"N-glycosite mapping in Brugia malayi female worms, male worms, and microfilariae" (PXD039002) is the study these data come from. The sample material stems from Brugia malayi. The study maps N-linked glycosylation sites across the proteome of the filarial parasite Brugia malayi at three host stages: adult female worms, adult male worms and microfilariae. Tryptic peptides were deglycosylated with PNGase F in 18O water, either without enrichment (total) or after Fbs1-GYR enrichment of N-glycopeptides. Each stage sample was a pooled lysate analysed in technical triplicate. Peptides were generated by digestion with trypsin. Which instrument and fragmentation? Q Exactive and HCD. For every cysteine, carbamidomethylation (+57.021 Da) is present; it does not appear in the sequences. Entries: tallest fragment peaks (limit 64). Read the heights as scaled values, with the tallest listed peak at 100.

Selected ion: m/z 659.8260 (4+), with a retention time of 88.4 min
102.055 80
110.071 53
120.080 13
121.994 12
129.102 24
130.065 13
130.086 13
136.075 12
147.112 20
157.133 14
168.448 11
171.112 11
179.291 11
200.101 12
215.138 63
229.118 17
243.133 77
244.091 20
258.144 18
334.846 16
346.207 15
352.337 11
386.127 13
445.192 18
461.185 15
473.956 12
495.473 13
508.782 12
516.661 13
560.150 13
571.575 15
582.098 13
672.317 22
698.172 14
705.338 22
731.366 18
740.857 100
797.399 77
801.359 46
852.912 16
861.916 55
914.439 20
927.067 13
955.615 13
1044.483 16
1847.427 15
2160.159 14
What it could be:
* LESDINELEIALDHANQANAEAQK (0.90)
Theoretical neutral mass: 2635.2726 Da
Error: +0.9 ppm
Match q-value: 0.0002
Measured neutral mass: 2635.275 Da
Assignments:
102.055,immonium E
110.071,immonium H
129.102,y1-H2O
130.086,y1-NH3
147.112,y1
200.101,internal-QA
215.138,a2
229.118,internal-DI
243.133,b2
244.091,internal-NE
258.144,y2-NH3
346.207,y3
445.192,b4
672.317,b6
705.338,y13++
731.366,y7
740.857,y14++
797.399,y15++
801.359,b7
852.912,y16-H2O++
861.916,y16++
914.439,b8